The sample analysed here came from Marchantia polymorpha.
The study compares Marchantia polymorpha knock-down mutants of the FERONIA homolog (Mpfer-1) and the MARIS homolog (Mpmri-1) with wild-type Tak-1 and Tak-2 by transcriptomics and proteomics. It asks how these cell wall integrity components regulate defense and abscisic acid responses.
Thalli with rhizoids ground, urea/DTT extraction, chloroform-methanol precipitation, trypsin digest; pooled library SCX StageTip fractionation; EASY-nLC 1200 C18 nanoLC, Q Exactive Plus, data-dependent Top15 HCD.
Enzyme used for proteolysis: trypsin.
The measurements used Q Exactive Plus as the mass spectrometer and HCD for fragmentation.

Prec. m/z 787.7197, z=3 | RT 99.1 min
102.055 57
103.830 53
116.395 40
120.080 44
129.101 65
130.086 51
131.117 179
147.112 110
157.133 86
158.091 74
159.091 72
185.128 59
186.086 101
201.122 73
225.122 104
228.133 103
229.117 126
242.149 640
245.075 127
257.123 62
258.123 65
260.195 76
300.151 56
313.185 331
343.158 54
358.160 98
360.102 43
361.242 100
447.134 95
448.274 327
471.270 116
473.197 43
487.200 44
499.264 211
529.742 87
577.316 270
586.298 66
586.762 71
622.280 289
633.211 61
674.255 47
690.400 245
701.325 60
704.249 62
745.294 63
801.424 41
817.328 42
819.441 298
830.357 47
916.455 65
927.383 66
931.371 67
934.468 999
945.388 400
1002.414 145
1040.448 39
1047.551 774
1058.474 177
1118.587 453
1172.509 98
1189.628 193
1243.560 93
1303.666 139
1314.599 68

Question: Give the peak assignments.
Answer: 102.055 (E immonium), 129.101 (y1-H2O), 130.086 (y1-NH3), 147.112 (y1), 157.133 (internal AL-CO), 158.091 (internal NA-CO), 159.091 (W immonium), 185.128 (internal AL), 186.086 (internal NA), 201.122 (internal DL-CO), 225.122 (b2-NH3), 228.133 (internal LN), 229.117 (internal DL), 242.149 (b2), 245.075 (internal DE), 257.123 (internal NAA), 258.123 (internal AW), 260.195 (y2), 300.151 (internal ALD), 313.185 (b3), 343.158 (internal DLN), 358.160 (internal EDL), 360.102 (internal DED), 361.242 (y3), 447.134 (internal SDED), 448.274 (y4), 471.270 (a4), 487.200 (internal DELE), 499.264 (b4), 577.316 (y5), 586.298 (b5), 690.400 (y6), 701.325 (b6), 801.424 (y7-H2O), 819.441 (y7), 830.357 (b7), 916.455 (y8-H2O), 927.383 (b8-H2O), 934.468 (y8), 945.388 (b8), 1047.551 (y9), 1058.474 (b9), 1118.587 (y10), 1172.509 (b10), 1189.628 (y11), 1243.560 (b11), 1303.666 (y12), 1314.599 (b12)

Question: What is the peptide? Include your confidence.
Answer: LQAWSDEDLNAALDELESTLK
Certainty: near certain

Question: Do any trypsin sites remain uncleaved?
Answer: Count: 0.